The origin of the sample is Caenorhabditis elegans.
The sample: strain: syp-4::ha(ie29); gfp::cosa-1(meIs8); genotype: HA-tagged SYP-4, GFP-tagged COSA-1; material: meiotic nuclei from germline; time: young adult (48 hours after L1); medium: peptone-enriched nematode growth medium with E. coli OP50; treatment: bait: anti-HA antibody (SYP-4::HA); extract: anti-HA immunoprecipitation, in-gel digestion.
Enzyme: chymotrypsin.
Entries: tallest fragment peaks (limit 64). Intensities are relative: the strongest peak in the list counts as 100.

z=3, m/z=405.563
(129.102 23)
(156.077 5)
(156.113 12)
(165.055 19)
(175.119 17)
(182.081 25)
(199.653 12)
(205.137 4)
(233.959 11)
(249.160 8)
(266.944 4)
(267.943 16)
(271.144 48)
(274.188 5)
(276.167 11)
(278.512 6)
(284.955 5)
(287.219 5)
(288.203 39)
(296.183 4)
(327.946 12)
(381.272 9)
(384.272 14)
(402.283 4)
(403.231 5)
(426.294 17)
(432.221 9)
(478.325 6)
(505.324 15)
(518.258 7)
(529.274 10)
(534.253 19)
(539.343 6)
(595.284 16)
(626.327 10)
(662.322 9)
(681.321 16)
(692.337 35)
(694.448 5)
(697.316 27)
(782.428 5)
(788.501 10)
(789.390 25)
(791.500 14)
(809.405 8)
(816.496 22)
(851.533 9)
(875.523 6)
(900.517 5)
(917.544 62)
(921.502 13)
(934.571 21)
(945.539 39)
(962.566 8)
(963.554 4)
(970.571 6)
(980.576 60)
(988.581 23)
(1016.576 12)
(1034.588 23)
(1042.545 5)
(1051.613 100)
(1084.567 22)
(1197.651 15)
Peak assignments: 182.08: y(1), 205.14: b(3)-17(2+), 426.29: b(3), 595.28: y(5), 692.34: y(6), 789.39: y(7), 816.50: b(7)-17, 934.57: a(8), 945.54: b(8)-17, 962.57: b(8), 1016.58: b(9)-17, 1084.57: y(9)-17
Candidate sequences:
- LRRPPGREAY (prob. 0.99)
Modified residues: none; Chemical formula: C53H87N19O14; Calculated monoisotopic mass: 1213.6680 Da; Backbone bonds with an ion: 5 of 9; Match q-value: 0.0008; Source protein: ATP synthase subunit alpha, mitochondrial (atp-1, Q9XXK1); Residues: 313-322; Stretches of unproven order: L1-R3, G6-E8